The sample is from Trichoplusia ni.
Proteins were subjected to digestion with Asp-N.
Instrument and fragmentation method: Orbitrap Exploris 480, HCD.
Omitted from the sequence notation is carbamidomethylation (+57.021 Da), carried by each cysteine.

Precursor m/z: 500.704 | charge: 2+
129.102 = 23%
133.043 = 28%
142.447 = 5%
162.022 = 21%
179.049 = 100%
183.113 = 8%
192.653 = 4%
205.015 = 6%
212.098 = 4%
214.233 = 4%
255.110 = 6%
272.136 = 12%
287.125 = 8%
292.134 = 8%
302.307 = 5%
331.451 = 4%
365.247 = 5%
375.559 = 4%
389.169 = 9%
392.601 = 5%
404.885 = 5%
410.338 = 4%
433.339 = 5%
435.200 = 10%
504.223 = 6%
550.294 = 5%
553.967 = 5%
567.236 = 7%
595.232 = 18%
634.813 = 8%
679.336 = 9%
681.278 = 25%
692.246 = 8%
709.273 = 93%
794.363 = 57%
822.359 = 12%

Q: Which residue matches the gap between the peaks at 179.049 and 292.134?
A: Difference 113.085, in line with leucine or isoleucine (L/I) (residue mass 113.084).

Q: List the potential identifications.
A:
#1 DRYCNIC | secure, 99%

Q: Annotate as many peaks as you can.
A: {"179.049": "y1", "292.134": "y2", "272.136": "b2", "435.200": "b3", "595.232": "b4", "709.273": "b5", "822.359": "b6", "255.110": "b2-NH3", "692.246": "b5-NH3", "567.236": "a4", "681.278": "a5", "794.363": "a6", "133.043": "immonium C(cam)"}

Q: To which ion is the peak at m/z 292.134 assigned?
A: The ion y2 accounts for m/z 292.134: the last 2 residues (IC), charge 1+.

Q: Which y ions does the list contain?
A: y1 and y2.

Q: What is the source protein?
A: Zinc finger protein Xfin-like (LOC113504581, A0A7E5WRG6), residues 1397 to 1403.